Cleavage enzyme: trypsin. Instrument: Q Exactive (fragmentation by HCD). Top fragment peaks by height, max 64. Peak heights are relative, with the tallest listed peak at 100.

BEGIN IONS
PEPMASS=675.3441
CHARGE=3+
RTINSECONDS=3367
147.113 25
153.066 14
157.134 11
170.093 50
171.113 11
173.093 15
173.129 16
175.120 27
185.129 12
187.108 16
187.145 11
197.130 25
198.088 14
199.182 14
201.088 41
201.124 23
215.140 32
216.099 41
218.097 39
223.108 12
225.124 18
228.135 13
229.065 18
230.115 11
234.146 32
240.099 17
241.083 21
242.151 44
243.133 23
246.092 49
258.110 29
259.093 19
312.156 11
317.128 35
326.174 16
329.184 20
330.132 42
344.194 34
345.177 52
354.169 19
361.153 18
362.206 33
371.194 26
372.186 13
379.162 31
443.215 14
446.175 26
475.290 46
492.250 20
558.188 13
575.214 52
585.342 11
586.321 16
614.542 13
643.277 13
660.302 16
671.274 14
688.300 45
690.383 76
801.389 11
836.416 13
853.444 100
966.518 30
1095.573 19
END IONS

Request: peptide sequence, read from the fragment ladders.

For precursor m/z 675.3441 and charge 3+: neutral mass 2023.010 Da.

y series | from C-terminus | start H2O + H+ (19.018):
y1 147.113: +128.095 = K
y2 234.146: +87.033 = S
y3 362.206: +128.060 = Q
y4 475.290: +113.084 = L/I
y6 690.383: +215.093 = tentatively N + T, or Q + S, order unknown
y7 853.444: +163.061 = Y
y8 966.518: +113.074 = L/I
y9 1095.573: +129.055 = E
Beyond the last y ion, up to the whole peptide (MH+): 928.44 = a gap that this step does not resolve

b-ion ladder, read starting at the N-terminus, from a single proton (1.007):
b2 246.092: +245.085 = tentatively M + N, order unknown
b3 317.128: +71.036 = A
b4 446.175: +129.047 = E
b5 575.214: +129.039 = E
b6 688.300: +113.086 = L/I
b7 801.389: +113.089 = L/I

Joining the ladders at b 801.389 and y 1095.573: 128.06 = Q

Result: <245.085>AEELLQELY<215.093>LQSK, incomplete where a mass is shown. I and L are not distinguished.

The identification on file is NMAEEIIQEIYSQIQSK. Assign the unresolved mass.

Gap 245.085 -> NM (245.083)
Gap 215.093 -> SQ (215.091)
Whole peptide: calculated 2022.993 Da, measured 2023.010.

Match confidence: 99%
What each peak is:
853.444  y7
690.383  y6
575.214  b5
345.177  y3-NH3
246.092  b2
475.290  y4
688.300  b6
242.151  internal-IQ
330.132  internal-AEE
216.099  internal-SQ
201.088  internal-AE
218.097  a2
317.128  b3
344.194  y3-H2O
362.206  y3
215.140  internal-EI-CO
234.146  y2
379.162  internal-YSQ
966.518  y8
258.110  internal-QE
371.194  internal-IQE
446.175  b4
147.113  y1
243.133  internal-EI
241.083  internal-EE-H2O
329.184  internal-SQI
492.250  internal-IYSQ
259.093  internal-EE
1095.573  y9
361.153  internal-YSQ-H2O
229.065  b2-NH3
225.124  internal-EI-H2O
240.099  internal-QE-H2O
586.321  y5-NH3
660.302  a6
173.093  y3-NH3 2+
443.215  internal-AEEI
198.088  internal-SQ-H2O
671.274  b6-NH3
558.188  b5-NH3
836.416  y7-NH3
585.342  y5-H2O
230.115  internal-QE-CO
801.389  b7